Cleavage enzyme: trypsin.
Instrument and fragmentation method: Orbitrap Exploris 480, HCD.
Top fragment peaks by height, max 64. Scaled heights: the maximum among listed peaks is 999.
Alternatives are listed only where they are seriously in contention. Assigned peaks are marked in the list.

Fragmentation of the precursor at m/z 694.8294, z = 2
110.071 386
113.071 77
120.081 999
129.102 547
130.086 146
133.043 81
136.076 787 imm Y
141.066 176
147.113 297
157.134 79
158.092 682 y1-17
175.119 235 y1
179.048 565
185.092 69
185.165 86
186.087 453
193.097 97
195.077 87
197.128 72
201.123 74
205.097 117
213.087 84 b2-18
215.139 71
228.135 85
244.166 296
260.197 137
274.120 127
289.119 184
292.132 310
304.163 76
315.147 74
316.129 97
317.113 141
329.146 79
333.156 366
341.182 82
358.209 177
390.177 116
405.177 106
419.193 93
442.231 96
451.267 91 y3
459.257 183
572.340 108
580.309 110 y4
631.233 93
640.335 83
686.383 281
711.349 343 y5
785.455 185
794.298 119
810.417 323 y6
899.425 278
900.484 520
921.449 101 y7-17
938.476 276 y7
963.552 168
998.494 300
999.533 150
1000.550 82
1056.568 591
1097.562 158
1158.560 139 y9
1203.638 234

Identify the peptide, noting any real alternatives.
1. ETGYQVMELYR, probability 0.99
Looks chimeric with: NAFGVDVNLTNPK (2+), giving y1 147.113, b2 186.087, y2 244.166, b3 333.156, y3 358.209, b4 390.177, y4 459.257, y5 572.340, y6 686.383, y7 785.455, y8 900.484, y10 1056.568, y11 1203.638